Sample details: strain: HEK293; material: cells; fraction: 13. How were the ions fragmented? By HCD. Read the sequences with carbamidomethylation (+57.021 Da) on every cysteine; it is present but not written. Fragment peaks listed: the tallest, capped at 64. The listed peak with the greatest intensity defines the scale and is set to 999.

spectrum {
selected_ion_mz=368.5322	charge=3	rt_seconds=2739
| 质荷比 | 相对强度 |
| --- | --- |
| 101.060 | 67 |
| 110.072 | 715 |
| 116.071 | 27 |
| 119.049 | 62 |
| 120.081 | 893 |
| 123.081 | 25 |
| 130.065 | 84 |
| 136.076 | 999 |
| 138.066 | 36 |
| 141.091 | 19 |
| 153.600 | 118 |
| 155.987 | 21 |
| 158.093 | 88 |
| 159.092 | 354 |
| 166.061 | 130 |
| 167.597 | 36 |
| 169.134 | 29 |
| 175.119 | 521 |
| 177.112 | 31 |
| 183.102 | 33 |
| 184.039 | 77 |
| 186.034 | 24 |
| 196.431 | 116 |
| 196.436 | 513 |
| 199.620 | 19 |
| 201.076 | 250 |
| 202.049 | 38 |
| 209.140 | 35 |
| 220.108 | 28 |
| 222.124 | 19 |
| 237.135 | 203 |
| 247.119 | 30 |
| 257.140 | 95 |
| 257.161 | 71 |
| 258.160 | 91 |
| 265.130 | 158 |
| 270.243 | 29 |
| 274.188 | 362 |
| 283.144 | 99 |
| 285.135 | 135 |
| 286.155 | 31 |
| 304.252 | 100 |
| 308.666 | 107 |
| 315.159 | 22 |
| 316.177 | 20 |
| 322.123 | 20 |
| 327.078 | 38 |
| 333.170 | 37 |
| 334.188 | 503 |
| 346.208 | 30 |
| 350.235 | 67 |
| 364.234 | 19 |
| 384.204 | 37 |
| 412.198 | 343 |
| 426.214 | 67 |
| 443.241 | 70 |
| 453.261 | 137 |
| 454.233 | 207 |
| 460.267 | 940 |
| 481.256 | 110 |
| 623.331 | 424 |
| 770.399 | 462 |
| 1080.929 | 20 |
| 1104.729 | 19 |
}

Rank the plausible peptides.
PVHFYWVR 99%

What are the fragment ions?
| m/z | ion |
|---|---|
| 110.072 | Imm-H |
| 120.081 | Imm-F |
| 136.076 | Imm-Y |
| 158.093 | y1-NH3+ |
| 159.092 | Imm-W |
| 167.597 | b3++ |
| 169.134 | a2+ |
| 175.119 | y1+ |
| 209.140 | int VH-CO |
| 222.124 | y3-NH3++ |
| 237.135 | int VH |
| 257.140 | int HF-CO |
| 257.161 | y2-NH3+ |
| 258.160 | int WV-CO |
| 274.188 | y2+ |
| 285.135 | int HF |
| 286.155 | int WV |
| 316.177 | b3-H2O+ |
| 334.188 | b3+ |
| 384.204 | int VHF |
| 443.241 | y3-NH3+ |
| 453.261 | a4+ |
| 454.233 | y6++ |
| 460.267 | y3+ |
| 481.256 | b4+ |
| 623.331 | y4+ |
| 770.399 | y5+ |

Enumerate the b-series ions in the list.
b3 and b4.